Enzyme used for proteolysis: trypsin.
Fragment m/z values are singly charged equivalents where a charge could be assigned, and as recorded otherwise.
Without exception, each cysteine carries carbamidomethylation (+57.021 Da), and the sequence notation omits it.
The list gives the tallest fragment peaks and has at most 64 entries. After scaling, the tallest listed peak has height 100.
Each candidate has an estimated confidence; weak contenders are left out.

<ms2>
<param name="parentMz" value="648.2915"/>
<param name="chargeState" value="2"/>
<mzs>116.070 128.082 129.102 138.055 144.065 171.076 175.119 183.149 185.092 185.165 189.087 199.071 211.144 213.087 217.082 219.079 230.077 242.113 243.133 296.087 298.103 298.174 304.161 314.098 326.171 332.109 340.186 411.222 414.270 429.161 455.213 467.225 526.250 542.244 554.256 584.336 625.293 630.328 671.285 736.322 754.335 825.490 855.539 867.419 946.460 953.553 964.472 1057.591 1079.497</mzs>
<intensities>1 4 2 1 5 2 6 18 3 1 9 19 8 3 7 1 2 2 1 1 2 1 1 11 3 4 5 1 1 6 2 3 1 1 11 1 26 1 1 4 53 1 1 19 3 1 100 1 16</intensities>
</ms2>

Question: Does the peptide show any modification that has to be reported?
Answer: No, none.

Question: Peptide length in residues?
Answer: It contains 11 residues.

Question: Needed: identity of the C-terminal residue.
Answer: The residue is arginine (R).

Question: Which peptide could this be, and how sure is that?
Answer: DTDPIEASYER - 0.99

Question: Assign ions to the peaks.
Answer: 175.119: y1, 183.149: internal PI-CO, 185.092: internal DP-CO, 189.087: a2, 199.071: b2-H2O, 211.144: internal PI, 213.087: internal DP, 217.082: b2, 243.133: internal IE, 304.161: y2, 314.098: b3-H2O, 326.171: internal DPI, 332.109: b3, 340.186: internal PIE, 411.222: internal PIEA, 429.161: b4, 455.213: internal DPIE, 467.225: y3, 542.244: b5, 554.256: y4, 625.293: y5, 671.285: b6, 736.322: y6-H2O, 754.335: y6, 867.419: y7, 946.460: y8-H2O, 964.472: y8, 1079.497: y9